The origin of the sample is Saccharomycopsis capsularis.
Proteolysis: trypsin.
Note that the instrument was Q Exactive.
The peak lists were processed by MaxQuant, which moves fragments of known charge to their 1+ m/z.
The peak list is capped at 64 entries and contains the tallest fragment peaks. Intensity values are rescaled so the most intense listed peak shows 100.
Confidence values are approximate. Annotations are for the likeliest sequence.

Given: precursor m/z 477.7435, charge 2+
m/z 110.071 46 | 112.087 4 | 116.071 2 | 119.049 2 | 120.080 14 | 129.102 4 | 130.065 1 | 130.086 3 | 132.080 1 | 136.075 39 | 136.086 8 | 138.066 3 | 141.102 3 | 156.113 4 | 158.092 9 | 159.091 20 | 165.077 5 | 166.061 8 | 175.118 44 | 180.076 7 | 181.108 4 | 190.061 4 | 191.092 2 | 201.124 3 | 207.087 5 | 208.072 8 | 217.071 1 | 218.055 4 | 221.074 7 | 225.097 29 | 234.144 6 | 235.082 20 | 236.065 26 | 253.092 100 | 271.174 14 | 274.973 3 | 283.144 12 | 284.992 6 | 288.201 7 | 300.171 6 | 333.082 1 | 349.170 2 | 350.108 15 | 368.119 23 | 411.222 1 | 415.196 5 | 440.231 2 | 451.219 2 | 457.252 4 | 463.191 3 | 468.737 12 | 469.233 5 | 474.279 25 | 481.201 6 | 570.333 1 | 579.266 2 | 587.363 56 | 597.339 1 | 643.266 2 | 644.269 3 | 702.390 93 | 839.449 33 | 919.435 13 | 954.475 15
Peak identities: 175.118 -> y1 +R, 288.201 -> y2 +I, 474.279 -> y3 +W, 587.363 -> y4 +I, 702.390 -> y5 +D, 839.449 -> y6 +H, 253.092 -> b2 +DH, 368.119 -> b3 +D, 481.201 -> b4 +I, 158.092 -> y1-NH3, 271.174 -> y2-NH3, 457.252 -> y3-NH3, 570.333 -> y4-NH3, 411.222 -> y6-H2O(2+), 235.082 -> b2-H2O, 350.108 -> b3-H2O, 463.191 -> b4-H2O, 225.097 -> a2, 468.737 -> parent-H2O(2+), 954.475 -> parent, 300.171 -> internal-IW, 415.196 -> internal-DIW, 110.071 -> H immonium, 112.087 -> R-NH3 immonium, 159.091 -> W immonium
Interpretation: DHDIWIR
Est. probability: 99%
Chemical formula: C43H63N13O12
Mass error: +0.6 ppm
Cleavages seen: 6 of 6
Observed mass: 953.472 Da
Cleavage: one end was not made by the enzyme
Residues whose order the peaks leave open: none